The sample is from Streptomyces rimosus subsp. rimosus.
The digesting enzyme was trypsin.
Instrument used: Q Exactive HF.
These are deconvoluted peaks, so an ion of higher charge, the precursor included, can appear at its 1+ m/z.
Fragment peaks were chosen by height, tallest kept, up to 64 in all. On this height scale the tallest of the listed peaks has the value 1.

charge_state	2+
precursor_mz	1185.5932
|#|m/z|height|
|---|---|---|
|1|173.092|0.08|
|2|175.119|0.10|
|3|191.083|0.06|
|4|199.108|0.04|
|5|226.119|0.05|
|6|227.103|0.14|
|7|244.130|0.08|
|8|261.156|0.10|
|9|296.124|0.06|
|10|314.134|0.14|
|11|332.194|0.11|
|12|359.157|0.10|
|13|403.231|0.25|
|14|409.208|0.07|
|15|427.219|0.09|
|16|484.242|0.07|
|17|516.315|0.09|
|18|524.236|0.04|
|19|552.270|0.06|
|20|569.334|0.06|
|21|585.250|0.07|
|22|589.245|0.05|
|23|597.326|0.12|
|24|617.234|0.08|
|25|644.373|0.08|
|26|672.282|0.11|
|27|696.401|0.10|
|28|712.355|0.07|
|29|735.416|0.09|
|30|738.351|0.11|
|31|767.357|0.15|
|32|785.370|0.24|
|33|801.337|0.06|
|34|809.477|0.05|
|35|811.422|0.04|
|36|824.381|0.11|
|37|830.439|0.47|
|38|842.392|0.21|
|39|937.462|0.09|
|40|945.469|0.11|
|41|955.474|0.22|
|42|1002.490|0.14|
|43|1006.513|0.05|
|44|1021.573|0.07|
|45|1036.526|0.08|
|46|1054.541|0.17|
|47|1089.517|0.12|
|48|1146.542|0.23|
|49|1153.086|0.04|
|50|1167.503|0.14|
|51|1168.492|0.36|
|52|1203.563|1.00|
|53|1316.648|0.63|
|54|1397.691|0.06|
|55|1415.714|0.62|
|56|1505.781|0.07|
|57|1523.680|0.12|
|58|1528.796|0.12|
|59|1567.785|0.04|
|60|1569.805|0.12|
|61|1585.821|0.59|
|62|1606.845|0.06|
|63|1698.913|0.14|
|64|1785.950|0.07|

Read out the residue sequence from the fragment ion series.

Neutral mass 2369.172 Da (precursor m/z 1185.5932, 2+).

The y ions, taken from the C-terminus, build up from water plus a proton (19.018):
y2 261.156: +242.138 = a gap that may be E + L/I, or K + N (this step gives no order)
y3 332.194: +71.038 = A
y4 403.231: +71.037 = A
y5 516.315: +113.084 = L/I
y6 644.373: +128.058 = Q
y ion 830.439: +186.066 = a gap that may be W, or A + D, or E + G (this step gives no order)
y ion 945.469: +115.030 = tentatively D
y ion 1002.490: +57.021 = G
y ion 1089.517: +87.027 = S
y ion 1146.542: +57.025 = G
y ion 1203.563: +57.021 = G
y ion 1316.648: +113.085 = L/I
y ion 1415.714: +99.066 = V
y ion 1528.796: +113.082 = L/I
y ion 1585.821: +57.025 = G
y ion 1698.913: +113.092 = L/I
y ion 1785.950: +87.037 = S
Beyond the last y ion, up to the whole peptide (MH+): 584.23 = a stretch that the mass alone does not identify

b series from the N-terminal end, starting value H+ (1.007):
b2 173.092: +172.085 = a gap that may be A + T (this step gives no order)
b3 244.130: +71.038 = A
b4 359.157: +115.027 = D
b6 585.250: +226.093 = a gap that may be E + P (this step gives no order)
b7 672.282: +87.032 = S
b8 785.370: +113.088 = L/I
b9 842.392: +57.022 = G
b10 955.474: +113.082 = L/I
b11 1054.541: +99.067 = V

Sequence with mass gaps: <172.085>AD<226.093>SLGLVLGGSG<115.030><186.066>QLAA<242.138>. Mass does not tell L from I, so L stands for either.

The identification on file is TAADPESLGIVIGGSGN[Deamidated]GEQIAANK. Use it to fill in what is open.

172.085 Da is TA, whose residues add up to 172.085.
226.093 Da is PE, whose residues add up to 226.095.
115.030 Da is N[Deamidated], whose residues add up to 115.027.
186.066 Da is GE, whose residues add up to 186.064.
242.138 Da is NK, whose residues add up to 242.138.
Peptide mass: 2369.171 Da (calculated).

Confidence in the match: secure
Annotated peaks: 173.09 b2, 199.11 internal PE-CO, 226.12 b3-H2O, 227.10 internal PE, 244.13 b3, 261.16 y2, 296.12 internal PES-H2O, 314.13 internal PES, 332.19 y3, 359.16 b4, 403.23 y4, 427.22 internal PESL, 484.24 internal PESLG, 516.32 y5, 585.25 b6, 597.33 internal PESLGI, 644.37 y6, 672.28 b7, 767.36 b8-H2O, 785.37 b8, 824.38 b9-H2O, 830.44 y8, 842.39 b9, 937.46 b10-H2O, 945.47 y9, 955.47 b10, 1002.49 y10, 1006.51 y21²⁺, 1036.53 b11-H2O, 1054.54 b11, 1089.52 y11, 1146.54 y12, 1203.56 y13, 1316.65 y14, 1415.71 y15, 1528.80 y16, 1585.82 y17, 1698.91 y18, 1785.95 y19